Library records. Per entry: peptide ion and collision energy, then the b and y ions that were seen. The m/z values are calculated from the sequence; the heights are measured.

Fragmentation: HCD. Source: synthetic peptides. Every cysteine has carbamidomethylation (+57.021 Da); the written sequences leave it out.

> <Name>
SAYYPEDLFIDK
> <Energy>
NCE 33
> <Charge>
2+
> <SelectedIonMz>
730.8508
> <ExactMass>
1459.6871
# mass,Int.,label
147.113,0.037,y1
159.076,0.120,b2
262.140,0.102,y2
322.140,0.590,b3
375.224,0.077,y3
485.203,0.019,b4
488.753,0.320,y8^2
522.292,0.139,y4
570.285,0.051,y9^2
635.376,0.110,y5
750.403,0.099,y6
879.446,0.085,y7
976.499,1.000,y8
1139.562,0.188,y9
1302.625,0.041,y10
END

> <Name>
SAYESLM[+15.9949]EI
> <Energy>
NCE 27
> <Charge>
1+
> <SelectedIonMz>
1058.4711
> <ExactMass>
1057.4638
# mass,Int.,label
322.140,0.234,b3
408.180,1.000,y3
451.182,0.245,b4
521.264,0.290,y4
538.214,0.327,b5
608.296,0.189,y5
651.298,0.393,b6
798.334,0.359,b7
900.402,0.172,y7
927.376,0.254,b8
END

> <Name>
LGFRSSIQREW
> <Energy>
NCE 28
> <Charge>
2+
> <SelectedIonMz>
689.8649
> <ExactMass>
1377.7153
# mass,Int.,label
171.113,0.118,b2
205.097,0.399,y1
334.140,0.073,y2
474.282,0.276,b4
490.241,0.170,y3
523.299,0.863,b9^2
561.314,0.070,b5
587.820,1.000,b10^2
604.812,0.056,y9^2
618.299,0.205,y4
633.323,0.108,y10^2
648.346,0.092,b6
731.383,0.140,y5
761.430,0.294,b7
818.416,0.164,y6
889.489,0.272,b8
905.448,0.506,y7
END

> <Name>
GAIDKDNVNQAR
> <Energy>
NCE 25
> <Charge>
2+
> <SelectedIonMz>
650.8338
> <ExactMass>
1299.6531
# mass,Int.,label
129.066,0.044,b2
175.119,0.143,y1
242.150,0.214,b3
246.156,0.135,y2
357.177,0.271,b4
374.215,0.129,y3
464.230,0.030,b9^2
472.749,0.911,y8^2
485.272,0.089,b5
488.258,0.411,y4
530.263,0.906,y9^2
563.778,0.018,b11^2
586.805,0.758,y10^2
600.299,0.345,b6
622.323,0.134,y11^2
701.369,0.507,y6
714.342,0.083,b7
813.410,0.185,b8
816.396,1.000,y7
927.453,0.088,b9
944.491,0.287,y8
1055.512,0.063,b10
1059.518,0.480,y9
1126.549,0.063,b11
1172.602,0.029,y10
END

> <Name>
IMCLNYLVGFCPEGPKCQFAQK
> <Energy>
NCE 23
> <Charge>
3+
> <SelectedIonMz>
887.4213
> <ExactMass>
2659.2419
# mass,Int.,label
147.113,0.025,y1
245.132,0.165,b2
275.171,0.033,y2
346.208,0.034,y3
405.162,0.342,b3
518.247,0.050,b4
532.271,0.079,y9^2
632.289,0.050,b5
645.319,0.130,y11^2
725.334,0.174,y12^2
781.366,0.020,y6
795.353,0.139,b6
798.869,0.123,y13^2
827.379,1.000,y14^2
876.913,0.730,y15^2
908.437,0.062,b7
933.456,0.625,y16^2
1006.514,0.028,y8
1007.505,0.085,b8
1014.987,0.322,y17^2
1063.535,0.082,y9
1064.527,0.053,b9
1072.009,0.472,y18^2
1128.551,0.302,y19^2
1208.566,0.431,y20^2
1274.086,0.064,y21^2
1289.631,0.091,y11
1449.661,0.034,y12
1653.751,0.033,y14
END

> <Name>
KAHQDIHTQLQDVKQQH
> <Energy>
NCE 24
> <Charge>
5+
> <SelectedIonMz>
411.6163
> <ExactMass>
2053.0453
# mass,Int.,label
156.077,0.325,y1
169.103,0.032,b3^2
270.648,0.084,y4^2
284.135,0.015,y2
290.646,0.013,b5^2
311.163,0.024,b8^3
320.182,1.000,y5^2
337.198,0.032,b3
353.849,0.028,b9^3
391.544,0.037,b10^3
408.883,0.074,y10^3
415.717,0.062,b7^2
434.230,0.039,b11^3
441.725,0.048,y7^2
466.241,0.021,b8^2
472.572,0.064,b12^3
492.264,0.073,y12^3
498.267,0.094,y8^2
505.595,0.029,b13^3
530.270,0.148,b9^2
530.606,0.046,y13^3
540.289,0.090,y4
562.296,0.031,y9^2
573.292,0.056,y14^3
586.812,0.199,b10^2
612.820,0.029,y10^2
650.841,0.025,b11^2
708.355,0.030,b12^2
754.384,0.018,y6
END

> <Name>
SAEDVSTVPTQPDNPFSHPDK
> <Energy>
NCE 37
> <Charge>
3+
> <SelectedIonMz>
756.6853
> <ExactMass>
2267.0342
# mass,Int.,label
147.113,0.143,y1
159.076,1.000,b2
262.140,0.106,y2
288.119,0.276,b3
359.193,0.705,y3
403.146,0.572,b4
414.206,0.038,y7^2
471.227,0.032,y8^2
502.214,0.166,b5
577.267,0.154,y10^2
583.283,0.203,y5
589.246,0.028,b6
690.294,0.025,b7
691.820,0.012,y12^2
730.352,0.054,y6
740.347,0.258,y13^2
789.362,0.013,b8
789.881,0.029,y14^2
827.405,0.421,y7
941.448,0.248,y8
1056.474,0.079,y9
1153.527,0.847,y10
1281.586,0.030,y11
1382.634,0.076,y12
1479.686,0.251,y13
END

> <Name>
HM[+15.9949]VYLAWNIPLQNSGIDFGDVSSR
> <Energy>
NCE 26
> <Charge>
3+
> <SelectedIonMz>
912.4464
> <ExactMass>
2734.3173
# mass,Int.,label
175.119,0.084,y1
459.221,0.066,b7^2
547.233,0.065,b4
572.784,0.114,b9^2
620.300,0.111,y6
660.317,0.234,b5
691.321,0.054,y13^2
731.354,0.471,b6
767.368,0.256,y7
796.389,1.000,y15^2
852.931,0.096,y16^2
882.395,0.357,y8
917.434,0.192,b7
995.479,0.082,y9
1031.477,0.608,b8
1038.511,0.242,y19^2
1052.501,0.268,y10
1139.533,0.208,y11
1144.544,0.850,b20^2
1144.561,0.850,b9
1253.576,0.416,y12
1354.698,0.084,b11
1381.634,0.071,y13
1591.771,0.646,y15
END